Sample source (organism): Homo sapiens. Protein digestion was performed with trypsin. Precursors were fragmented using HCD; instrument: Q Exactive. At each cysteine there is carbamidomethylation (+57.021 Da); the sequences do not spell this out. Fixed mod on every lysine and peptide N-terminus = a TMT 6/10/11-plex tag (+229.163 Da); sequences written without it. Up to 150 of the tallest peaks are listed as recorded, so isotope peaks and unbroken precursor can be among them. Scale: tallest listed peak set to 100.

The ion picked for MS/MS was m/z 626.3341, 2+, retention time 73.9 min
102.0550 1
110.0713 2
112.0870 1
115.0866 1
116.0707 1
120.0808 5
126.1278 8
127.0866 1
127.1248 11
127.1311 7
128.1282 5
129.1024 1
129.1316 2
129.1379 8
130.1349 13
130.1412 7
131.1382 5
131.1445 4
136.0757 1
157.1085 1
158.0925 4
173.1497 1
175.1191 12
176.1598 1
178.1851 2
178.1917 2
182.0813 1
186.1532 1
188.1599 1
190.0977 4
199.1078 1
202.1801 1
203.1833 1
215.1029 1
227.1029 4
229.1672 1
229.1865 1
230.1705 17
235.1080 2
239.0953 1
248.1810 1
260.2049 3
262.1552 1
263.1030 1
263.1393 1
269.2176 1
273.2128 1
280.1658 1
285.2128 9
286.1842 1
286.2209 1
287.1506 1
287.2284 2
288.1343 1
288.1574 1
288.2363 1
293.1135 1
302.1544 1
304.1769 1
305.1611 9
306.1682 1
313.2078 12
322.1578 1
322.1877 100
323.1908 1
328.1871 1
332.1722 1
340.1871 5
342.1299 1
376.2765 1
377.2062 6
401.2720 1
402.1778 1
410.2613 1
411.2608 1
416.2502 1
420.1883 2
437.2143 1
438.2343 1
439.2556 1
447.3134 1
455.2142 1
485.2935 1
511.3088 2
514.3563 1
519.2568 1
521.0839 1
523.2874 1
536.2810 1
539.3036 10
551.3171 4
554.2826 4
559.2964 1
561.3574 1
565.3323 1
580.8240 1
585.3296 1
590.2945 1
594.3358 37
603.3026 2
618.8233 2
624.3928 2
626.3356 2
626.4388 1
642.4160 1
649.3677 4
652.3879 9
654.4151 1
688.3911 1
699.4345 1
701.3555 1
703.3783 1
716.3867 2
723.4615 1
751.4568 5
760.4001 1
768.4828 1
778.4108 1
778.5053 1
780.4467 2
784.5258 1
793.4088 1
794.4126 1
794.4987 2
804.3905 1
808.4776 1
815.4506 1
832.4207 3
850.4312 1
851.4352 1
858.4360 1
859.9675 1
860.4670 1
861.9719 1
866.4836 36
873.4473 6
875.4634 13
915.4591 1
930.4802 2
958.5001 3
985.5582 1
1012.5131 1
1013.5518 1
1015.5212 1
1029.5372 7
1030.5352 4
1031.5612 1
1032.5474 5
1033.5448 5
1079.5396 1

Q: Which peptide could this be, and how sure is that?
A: {"M[Oxidation]PELVDFR": 0.99}

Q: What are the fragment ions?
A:
175.1191	y1 +R
322.1877	y2 +F
437.2143	y3 +D
536.2810	y4 +V
649.3677	y5 +L
778.4108	y6 +E
875.4634	y7 +P
438.2343	y7(2+)
377.2062	b1 +M[Oxidation]
603.3026	b3 +PE
716.3867	b4 +L
815.4506	b5 +V
930.4802	b6 +D
157.1085	y1-H2O
158.0925	y1-NH3
304.1769	y2-H2O
305.1611	y2-NH3
420.1883	y3-NH3
519.2568	y4-NH3
760.4001	y6-H2O
858.4360	y7-NH3
410.2613	b2-CH4SO
539.3036	b3-CH4SO
652.3879	b4-CH4SO
751.4568	b5-CH4SO
866.4836	b6-CH4SO
1013.5518	b7-CH4SO
688.3911	a4
594.3358	precursor-CH4SO(2+)
626.3356	precursor(2+)
199.1078	internal PE-CO
215.1029	internal VD
227.1029	internal PE
235.1080	internal DF-CO
263.1030	internal DF
328.1871	internal LVD
340.1871	internal PEL
439.2556	internal PELV
554.2826	internal PELVD
701.3555	internal PELVDF
102.0550	imm. E
112.0870	imm. R-NH3
120.0808	imm. F
230.1705	whole tag
126.1278	reporter
127.1248	reporter
127.1311	reporter
128.1282	reporter
129.1316	reporter
129.1379	reporter
130.1349	reporter
130.1412	reporter
131.1382	reporter
131.1445	reporter
323.1908	y2+i

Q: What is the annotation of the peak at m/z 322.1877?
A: The ion observed at m/z 322.1877 is y2. It represents the last 2 residues (FR), charge 1+.

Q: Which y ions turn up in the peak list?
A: y1, y2, y3, y4, y5, y6 and y7.